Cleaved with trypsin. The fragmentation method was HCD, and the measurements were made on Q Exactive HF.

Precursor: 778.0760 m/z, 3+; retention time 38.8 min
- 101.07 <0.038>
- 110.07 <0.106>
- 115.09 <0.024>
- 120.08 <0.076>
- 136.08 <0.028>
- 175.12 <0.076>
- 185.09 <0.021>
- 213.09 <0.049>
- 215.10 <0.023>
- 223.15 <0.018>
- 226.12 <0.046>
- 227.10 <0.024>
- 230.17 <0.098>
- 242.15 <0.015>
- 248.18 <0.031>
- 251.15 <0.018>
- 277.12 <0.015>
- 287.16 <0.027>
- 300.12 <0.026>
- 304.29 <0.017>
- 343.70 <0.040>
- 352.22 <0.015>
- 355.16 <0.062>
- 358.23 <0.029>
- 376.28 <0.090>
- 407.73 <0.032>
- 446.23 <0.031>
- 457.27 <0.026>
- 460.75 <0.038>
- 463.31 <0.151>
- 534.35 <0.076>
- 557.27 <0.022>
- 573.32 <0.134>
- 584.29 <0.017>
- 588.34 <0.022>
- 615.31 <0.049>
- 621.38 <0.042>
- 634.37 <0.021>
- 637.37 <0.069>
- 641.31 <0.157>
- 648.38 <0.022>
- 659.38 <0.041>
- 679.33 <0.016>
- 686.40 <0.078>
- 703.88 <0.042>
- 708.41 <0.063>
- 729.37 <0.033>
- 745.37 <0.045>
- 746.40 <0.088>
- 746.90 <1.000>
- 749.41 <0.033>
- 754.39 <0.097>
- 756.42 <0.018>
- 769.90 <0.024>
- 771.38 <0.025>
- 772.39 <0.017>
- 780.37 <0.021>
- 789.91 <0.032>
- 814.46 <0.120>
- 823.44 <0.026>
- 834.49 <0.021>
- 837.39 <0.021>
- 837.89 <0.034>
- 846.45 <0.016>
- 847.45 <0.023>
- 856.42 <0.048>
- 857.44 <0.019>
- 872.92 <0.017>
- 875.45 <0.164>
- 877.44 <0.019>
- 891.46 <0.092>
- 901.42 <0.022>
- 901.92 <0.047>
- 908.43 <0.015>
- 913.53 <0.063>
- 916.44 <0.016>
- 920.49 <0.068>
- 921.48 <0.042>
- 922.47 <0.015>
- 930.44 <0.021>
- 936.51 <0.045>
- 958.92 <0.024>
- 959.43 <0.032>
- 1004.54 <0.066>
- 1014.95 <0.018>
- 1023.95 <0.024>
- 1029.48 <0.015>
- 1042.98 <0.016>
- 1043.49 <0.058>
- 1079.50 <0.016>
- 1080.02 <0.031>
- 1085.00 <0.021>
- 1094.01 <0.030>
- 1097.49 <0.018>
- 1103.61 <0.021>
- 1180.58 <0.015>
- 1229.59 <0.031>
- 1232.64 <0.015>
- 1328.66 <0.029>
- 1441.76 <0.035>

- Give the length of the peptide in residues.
  It has 19 residues.

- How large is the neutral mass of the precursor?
  2331.206 Da. Working: subtract the proton mass 1.00728 from the m/z, then multiply by 3.

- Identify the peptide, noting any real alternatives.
  1. (tmt)-MNLASEPQEVLHIGSAHNR [confident, 99%]

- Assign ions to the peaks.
  175.12 y1, 584.29 y5, 641.31 y6, 754.39 y7, 891.46 y8, 446.23 y8^2, 1004.54 y9, 1103.61 y10, 1232.64 y11, 588.34 b3, 659.38 b4, 746.40 b5, 875.45 b6, 1229.59 b9, 1328.66 b10, 1441.76 b11, 789.91 b12^2, 846.45 b13^2, 920.49 y17-H2O^2, 729.37 b5-NH3, 857.44 b6-H2O, 847.45 a6, 772.39 prec-NH3^3, 355.16 EPQ internal, 101.07 imm. Q, 110.07 imm. H, 230.17 cleaved tag

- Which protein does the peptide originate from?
  PDZ and LIM domain protein 1 (Pdlim1, P52944), residues 104 to 122.

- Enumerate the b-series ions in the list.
  b3, b4, b5, b6, b9, b10, b11, b12 and b13.

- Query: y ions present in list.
  y1, y5, y6, y7, y8, y9, y10 and y11.